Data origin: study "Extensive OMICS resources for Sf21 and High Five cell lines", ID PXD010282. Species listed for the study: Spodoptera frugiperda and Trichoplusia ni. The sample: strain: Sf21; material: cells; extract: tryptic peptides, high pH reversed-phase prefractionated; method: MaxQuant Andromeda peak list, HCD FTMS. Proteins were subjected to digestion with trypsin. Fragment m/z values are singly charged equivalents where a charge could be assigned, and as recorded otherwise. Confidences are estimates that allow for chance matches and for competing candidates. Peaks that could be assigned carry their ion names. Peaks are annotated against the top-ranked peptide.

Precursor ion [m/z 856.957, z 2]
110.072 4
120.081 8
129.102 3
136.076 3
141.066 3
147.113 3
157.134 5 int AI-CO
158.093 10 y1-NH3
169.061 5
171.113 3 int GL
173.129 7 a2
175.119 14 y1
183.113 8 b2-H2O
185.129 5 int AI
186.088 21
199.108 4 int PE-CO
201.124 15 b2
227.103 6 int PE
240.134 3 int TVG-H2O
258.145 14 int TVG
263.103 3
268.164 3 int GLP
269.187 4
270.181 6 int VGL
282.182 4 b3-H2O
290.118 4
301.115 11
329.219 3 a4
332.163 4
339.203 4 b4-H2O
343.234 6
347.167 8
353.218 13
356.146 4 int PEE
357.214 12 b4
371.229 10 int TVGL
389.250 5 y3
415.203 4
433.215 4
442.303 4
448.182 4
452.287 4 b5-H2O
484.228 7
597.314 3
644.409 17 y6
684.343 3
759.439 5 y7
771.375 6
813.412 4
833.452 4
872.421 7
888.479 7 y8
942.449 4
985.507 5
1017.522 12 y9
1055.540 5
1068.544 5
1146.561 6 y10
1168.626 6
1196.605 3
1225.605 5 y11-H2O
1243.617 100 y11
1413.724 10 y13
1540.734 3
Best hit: VTVGLPEEEDAAILTR, 99%
PTMs: none | Theoretical neutral mass: 1711.8992 Da | From protein: Uncharacterized protein LOC118276709 isoform X1 (LOC118276709, A0A9R0DFD5) | Residues: 45-60 | Observed mass: 1711.899 Da | Residues whose order the peaks leave open: V1-T2, A11-I13, L14-T15